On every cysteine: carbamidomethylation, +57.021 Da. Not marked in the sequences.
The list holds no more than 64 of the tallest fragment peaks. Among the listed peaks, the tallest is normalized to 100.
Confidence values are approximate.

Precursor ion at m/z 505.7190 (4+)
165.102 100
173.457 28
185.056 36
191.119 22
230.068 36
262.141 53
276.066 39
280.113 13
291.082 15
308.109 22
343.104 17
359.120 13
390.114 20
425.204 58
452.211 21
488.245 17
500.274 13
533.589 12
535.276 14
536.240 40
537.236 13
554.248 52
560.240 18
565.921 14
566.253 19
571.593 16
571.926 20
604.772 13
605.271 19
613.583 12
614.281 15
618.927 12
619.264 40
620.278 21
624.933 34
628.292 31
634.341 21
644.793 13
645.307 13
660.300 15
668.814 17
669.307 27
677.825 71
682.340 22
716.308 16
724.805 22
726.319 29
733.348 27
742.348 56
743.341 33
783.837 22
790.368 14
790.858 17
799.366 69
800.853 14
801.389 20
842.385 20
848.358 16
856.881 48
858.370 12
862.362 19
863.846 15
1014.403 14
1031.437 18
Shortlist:
- FCDNEVREQCKEYDK: near certain
Chemical formula: C83H126N24O31S2; Calculated mass: 2018.8462 Da; Precursor mass error: +0.3 ppm; Cleavages seen: 11 of 14; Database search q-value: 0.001; Source protein: Acyl-CoA dehydrogenase, C-terminal domain protein (acdA, D5REL3); Position in protein: 19-33; Taxon: Fusobacterium nucleatum; Observed mass: 2018.847 Da; Order not fixed by the main ion series: R7-Q9, D14-K15
Fragment ions:
y2: 262.141
int CD: 276.066
a2: 280.113
b2: 308.109
int DNE: 359.120
y3: 425.204
y10(3+): 452.211
y4-18: 536.240
y4: 554.248
y13(3+): 571.593
y13(3+)+i: 571.926
y14(3+): 624.933
y9(2+): 628.292
y10-18(2+): 668.814
y10-17(2+): 669.307
y10(2+): 677.825
y5: 682.340
b11-18(2+): 724.805
y11-18(2+): 733.348
y11(2+): 742.348
y12-18(2+): 790.368
y12-17(2+): 790.858
y12(2+): 799.366
y6: 842.385
y13-17(2+): 848.358
y13(2+): 856.881

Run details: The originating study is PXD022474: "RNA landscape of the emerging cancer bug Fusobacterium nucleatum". Derived from Fusobacterium nucleatum subsp. nucleatum ATCC 23726. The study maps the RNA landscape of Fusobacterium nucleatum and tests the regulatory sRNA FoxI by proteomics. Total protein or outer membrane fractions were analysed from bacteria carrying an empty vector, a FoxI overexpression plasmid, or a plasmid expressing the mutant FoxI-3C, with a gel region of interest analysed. Conditions of this sample: strain: ATCC 23726. Digestion of the proteins employed trypsin. How were the spectra acquired? On Orbitrap Fusion, using HCD.